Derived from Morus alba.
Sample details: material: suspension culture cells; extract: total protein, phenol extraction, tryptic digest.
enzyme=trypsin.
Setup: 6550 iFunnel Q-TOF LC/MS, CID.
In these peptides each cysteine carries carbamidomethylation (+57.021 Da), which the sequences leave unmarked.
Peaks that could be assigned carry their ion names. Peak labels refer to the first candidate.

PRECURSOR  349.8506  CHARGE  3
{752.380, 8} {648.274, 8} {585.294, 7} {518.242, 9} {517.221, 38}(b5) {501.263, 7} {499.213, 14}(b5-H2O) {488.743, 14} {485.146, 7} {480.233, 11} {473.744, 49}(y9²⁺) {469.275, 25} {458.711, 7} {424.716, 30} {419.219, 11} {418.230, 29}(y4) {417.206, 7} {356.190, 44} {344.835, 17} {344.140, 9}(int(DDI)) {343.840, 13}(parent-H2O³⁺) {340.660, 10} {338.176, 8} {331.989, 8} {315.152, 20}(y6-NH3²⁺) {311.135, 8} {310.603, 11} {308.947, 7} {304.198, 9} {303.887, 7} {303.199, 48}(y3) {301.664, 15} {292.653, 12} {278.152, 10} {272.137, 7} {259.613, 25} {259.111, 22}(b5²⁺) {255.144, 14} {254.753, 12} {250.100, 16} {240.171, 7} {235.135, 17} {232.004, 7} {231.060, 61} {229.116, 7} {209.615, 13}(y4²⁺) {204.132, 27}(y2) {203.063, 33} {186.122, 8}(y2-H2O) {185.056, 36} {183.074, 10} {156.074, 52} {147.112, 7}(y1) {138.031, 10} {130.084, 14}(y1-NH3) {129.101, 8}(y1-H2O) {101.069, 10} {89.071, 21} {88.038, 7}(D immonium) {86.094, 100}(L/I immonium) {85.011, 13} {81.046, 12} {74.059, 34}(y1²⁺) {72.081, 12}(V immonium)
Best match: TGKDDIDVGK
Match confidence: 99%
Next best: none in contention
Modified residues: none; Chemical formula: C43H74N12O18; Calculated mass: 1046.5244 Da; Error: +5.3 ppm; Bonds covered: 6 of 9; From protein: Peptidase C14 caspase domain-containing protein (L484_019225, W9QR00); Protein positions: 245-254; Measured neutral mass: 1046.530 Da; Order taken from the database: G2-D5